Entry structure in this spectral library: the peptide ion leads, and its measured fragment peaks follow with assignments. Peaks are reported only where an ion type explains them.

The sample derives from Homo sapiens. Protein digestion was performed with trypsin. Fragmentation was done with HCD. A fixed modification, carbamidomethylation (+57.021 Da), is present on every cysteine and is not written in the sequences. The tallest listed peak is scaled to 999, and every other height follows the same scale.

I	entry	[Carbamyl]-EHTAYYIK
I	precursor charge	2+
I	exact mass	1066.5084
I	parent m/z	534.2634
102.06(97)(imm. E) 110.07(864)(imm. H) 129.10(548)(y1-H2O) 130.09(726)(y1-NH3) 136.08(999)(imm. Y)
147.11(911)(y1) 221.10(165)(internal HT-H2O) 239.12(230)(internal HT) 260.20(353)(y2) 310.12(294)(b2)
327.14(85)(internal YY) 336.16(291)(internal TAY) 393.15(97)(b3-H2O) 398.17(111)(internal AYY) 411.16(264)(b3)
423.26(154)(y3) 439.23(160)(y7-H2O++) 448.24(175)(y7++) 464.19(358)(b4-H2O) 473.22(126)(internal HTAY)
482.20(606)(b4) 499.22(126)(internal TAYY) 586.33(107)(y4) 617.27(140)(a5) 627.26(119)(b5-H2O)
645.27(616)(b5) 657.36(151)(y5) 758.41(328)(y6) 808.33(87)(b6)
Estimated confidence: secure, 99%

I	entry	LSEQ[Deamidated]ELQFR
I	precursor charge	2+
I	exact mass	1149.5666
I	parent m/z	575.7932
102.06(243)(imm. E) 158.09(70)(y1-NH3) 173.13(408)(a2) 175.12(237)(y1) 183.11(194)(b2-H2O)
189.09(174)(internal SE-CO) 199.07(82)(internal SE-H2O) 201.12(291)(b2) 217.08(195)(internal SE) 231.10(73)(internal EQ[Deamidated]-CO)
241.08(115)(internal EQ[Deamidated]-H2O) 242.15(49)(internal LQ) 259.09(134)(internal EQ[Deamidated]) 305.16(73)(y2-NH3) 312.16(121)(b3-H2O)
322.19(262)(y2) 346.13(80)(internal SEQ[Deamidated]) 370.13(80)(internal EQ[Deamidated]E-H2O) 388.14(42)(internal EQ[Deamidated]E) 433.22(107)(y3-NH3)
450.25(315)(y3) 475.17(55)(internal SEQ[Deamidated]E) 546.31(47)(y4-NH3) 563.33(481)(y4) 674.37(55)(y5-H2O)
692.38(543)(y5) 803.41(104)(y6-H2O) 821.42(703)(y6) 932.45(144)(y7-H2O) 950.46(693)(y7)
1019.48(107)(y8-H2O) 1037.50(999)(y8)
Estimated confidence: secure, 99%

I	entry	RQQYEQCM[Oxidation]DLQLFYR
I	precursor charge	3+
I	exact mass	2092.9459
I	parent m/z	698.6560
101.07(264)(imm. Q) 102.06(175)(imm. E) 120.08(465)(imm. F) 133.04(282)(imm. C(cam)) 136.08(734)(imm. Y)
175.12(588)(y1) 201.12(225)(internal DL-CO) 229.12(160)(internal DL) 263.07(187)(internal M[Oxidation]D) 285.17(250)(b2)
321.15(207)(y2-NH3) 338.18(392)(y2) 413.22(661)(b3) 423.10(220)(internal CM[Oxidation]D) 485.25(596)(y3)
548.29(362)(a4) 576.29(583)(b4) 598.34(729)(y4) 677.33(313)(a5) 705.33(999)(b5)
709.37(253)(y5-NH3) 726.39(879)(y5) 805.39(190)(a6) 833.39(677)(b6) 839.48(512)(y6)
954.50(544)(y7) 1037.54(218)(y8-CH4SO) 1191.48(157)(b9-CH4SO) 1197.57(184)(y9-CH4SO)
Estimated confidence: secure, 99%

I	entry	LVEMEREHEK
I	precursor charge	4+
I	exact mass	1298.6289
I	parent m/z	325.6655
102.06(933)(imm. E) 104.05(114)(imm. M) 110.07(806)(imm. H) 129.10(652)(y1-H2O) 130.09(422)(y1-NH3)
147.11(416)(y1) 185.17(587)(a2) 258.15(389)(y2-H2O) 276.15(115)(y2) 413.22(146)(y3)
470.72(163)(y7-H2O++) 479.73(679)(y7++) 535.24(618)(y8-H2O++) 542.26(127)(y4) 544.25(999)(y8++)
Estimated confidence: secure, 99%

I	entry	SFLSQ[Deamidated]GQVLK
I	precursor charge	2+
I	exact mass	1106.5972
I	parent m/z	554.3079
120.08(166)(imm. F) 129.10(41)(y1-H2O) 130.09(32)(y1-NH3) 147.11(75)(y1) 173.13(19)(internal LS-CO)
186.09(37)(internal GQ) 201.12(33)(internal LS) 207.11(999)(a2) 217.08(42)(internal SQ[Deamidated]) 235.11(350)(b2)
260.20(72)(y2) 285.16(54)(internal GQV) 315.13(40)(internal Q[Deamidated]GQ) 348.19(25)(b3) 359.27(75)(y3)
402.16(80)(internal SQ[Deamidated]GQ) 414.20(18)(internal Q[Deamidated]GQV) 544.35(121)(y5) 673.39(84)(y6) 742.41(16)(y7-H2O)
760.42(387)(y7) 855.50(23)(y8-H2O) 873.51(240)(y8)
Estimated confidence: secure, 99%